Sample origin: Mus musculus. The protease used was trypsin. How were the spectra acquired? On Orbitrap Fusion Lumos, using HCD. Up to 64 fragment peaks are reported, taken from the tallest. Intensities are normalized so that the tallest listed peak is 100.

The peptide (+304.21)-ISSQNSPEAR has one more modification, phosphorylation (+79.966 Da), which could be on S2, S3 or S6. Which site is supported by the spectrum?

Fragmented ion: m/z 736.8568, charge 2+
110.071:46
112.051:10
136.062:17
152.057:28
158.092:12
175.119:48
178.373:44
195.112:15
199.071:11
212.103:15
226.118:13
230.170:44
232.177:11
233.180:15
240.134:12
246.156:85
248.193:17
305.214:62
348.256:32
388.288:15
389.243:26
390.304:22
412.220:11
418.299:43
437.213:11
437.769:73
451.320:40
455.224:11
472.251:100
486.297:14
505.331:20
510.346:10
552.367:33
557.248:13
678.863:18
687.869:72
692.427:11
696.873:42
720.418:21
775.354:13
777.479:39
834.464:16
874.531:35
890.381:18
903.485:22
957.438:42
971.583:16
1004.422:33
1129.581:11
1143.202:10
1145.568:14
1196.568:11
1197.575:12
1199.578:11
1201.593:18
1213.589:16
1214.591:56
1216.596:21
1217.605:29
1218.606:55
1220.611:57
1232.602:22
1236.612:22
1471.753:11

The assignment to S6 agrees with b4 at 720.418 and b5 at 834.464, while the assignment to S3 does not. b2 at 505.331, b4 at 720.418 and b5 at 834.464 can be explained by S6 but not by S2. The modification is assigned to S6: (+304.21)-ISSQNS(+79.97)PEAR.

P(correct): 99%
Peak labels: 158.092 is y1-NH3 | 175.119 is y1 | 246.156 is y2 | 305.214 is whole tag | 390.304 is a1 | 418.299 is b1 | 455.224 is y4-NH3 | 472.251 is y4 | 505.331 is b2 | 687.869 is p-H3PO4^2 | 692.427 is a4 | 720.418 is b4 | 834.464 is b5 | 903.485 is b6-H3PO4 | 957.438 is y9-H3PO4 | 1129.581 is b8-H3PO4